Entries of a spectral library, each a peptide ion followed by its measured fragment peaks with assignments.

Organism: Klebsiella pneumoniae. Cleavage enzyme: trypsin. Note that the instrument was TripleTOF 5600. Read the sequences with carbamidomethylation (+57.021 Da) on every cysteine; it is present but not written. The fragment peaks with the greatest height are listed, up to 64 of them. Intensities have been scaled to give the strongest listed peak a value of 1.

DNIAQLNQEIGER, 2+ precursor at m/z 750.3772
MZ = 110.071; ab = 0.042
MZ = 136.062; ab = 0.333
MZ = 136.075; ab = 0.055
MZ = 147.112; ab = 0.048
MZ = 175.120; ab = 0.134; assignment = y(1)
MZ = 185.056; ab = 0.056
MZ = 198.157; ab = 0.043
MZ = 200.139; ab = 0.046
MZ = 202.082; ab = 0.056; assignment = a(2)
MZ = 212.066; ab = 0.051; assignment = b(2)-H2O
MZ = 213.051; ab = 0.131; assignment = b(2)-NH3
MZ = 230.077; ab = 1.000; assignment = b(2)
MZ = 315.168; ab = 0.063; assignment = a(3)
MZ = 343.160; ab = 0.256; assignment = b(3)
MZ = 361.184; ab = 0.138; assignment = y(3)
MZ = 474.266; ab = 0.175; assignment = y(4)
MZ = 486.905; ab = 0.050
MZ = 845.408; ab = 0.189; assignment = y(7)
MZ = 958.496; ab = 0.201; assignment = y(8)
MZ = 1086.540; ab = 0.173; assignment = y(9)
MZ = 1157.574; ab = 0.184; assignment = y(10)
Confidence: very high, 99%

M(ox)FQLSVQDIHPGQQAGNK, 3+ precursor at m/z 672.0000
MZ = 147.113; ab = 0.230; assignment = y(1)
MZ = 159.092; ab = 0.039
MZ = 171.113; ab = 0.044
MZ = 171.150; ab = 0.206
MZ = 175.119; ab = 0.248
MZ = 177.102; ab = 0.054
MZ = 183.113; ab = 0.062
MZ = 185.165; ab = 0.055
MZ = 186.090; ab = 0.043
MZ = 197.129; ab = 0.084
MZ = 199.145; ab = 0.051
MZ = 200.139; ab = 0.045
MZ = 201.124; ab = 0.088
MZ = 203.118; ab = 0.245
MZ = 212.103; ab = 0.054
MZ = 226.119; ab = 0.058
MZ = 231.113; ab = 0.052; assignment = b(2)-CH4SO
MZ = 235.083; ab = 0.047
MZ = 242.151; ab = 0.049
MZ = 244.093; ab = 0.158
MZ = 251.151; ab = 0.059
MZ = 259.110; ab = 0.075
MZ = 260.197; ab = 0.052
MZ = 261.126; ab = 0.046
MZ = 267.116; ab = 0.336; assignment = a(2)
MZ = 274.188; ab = 0.044
MZ = 283.139; ab = 0.073; assignment = int PGQ
MZ = 293.099; ab = 0.095
MZ = 295.111; ab = 0.087; assignment = b(2)
MZ = 312.049; ab = 0.211
MZ = 314.112; ab = 0.046
MZ = 330.058; ab = 0.427
MZ = 349.125; ab = 0.048
MZ = 359.171; ab = 0.178; assignment = b(3)-CH4SO
MZ = 374.239; ab = 0.057
MZ = 389.212; ab = 0.059; assignment = y(4)
MZ = 410.028; ab = 0.460
MZ = 418.179; ab = 0.057
MZ = 423.171; ab = 0.238; assignment = b(3)
MZ = 428.037; ab = 0.710
MZ = 430.196; ab = 0.052; assignment = int SVQD
MZ = 482.235; ab = 0.061; assignment = int PGQQA
MZ = 508.002; ab = 0.528
MZ = 525.274; ab = 0.074; assignment = y(10)++
MZ = 557.250; ab = 0.063
MZ = 592.282; ab = 0.076
MZ = 638.813; ab = 0.093
MZ = 653.317; ab = 0.090
MZ = 654.304; ab = 0.059
MZ = 664.328; ab = 0.071
MZ = 692.352; ab = 0.295
MZ = 693.337; ab = 0.076
MZ = 696.366; ab = 0.180; assignment = y(13)++
MZ = 702.358; ab = 0.152; assignment = y(7)
MZ = 752.404; ab = 0.088
MZ = 752.895; ab = 0.092
MZ = 753.384; ab = 0.177
MZ = 782.377; ab = 0.067; assignment = y(8)-NH3
MZ = 799.406; ab = 1.000; assignment = y(8)
MZ = 809.455; ab = 0.096
MZ = 812.412; ab = 0.275
MZ = 904.443; ab = 0.073
MZ = 918.472; ab = 0.072
MZ = 936.463; ab = 0.091; assignment = y(9)
Confidence: very high, 99%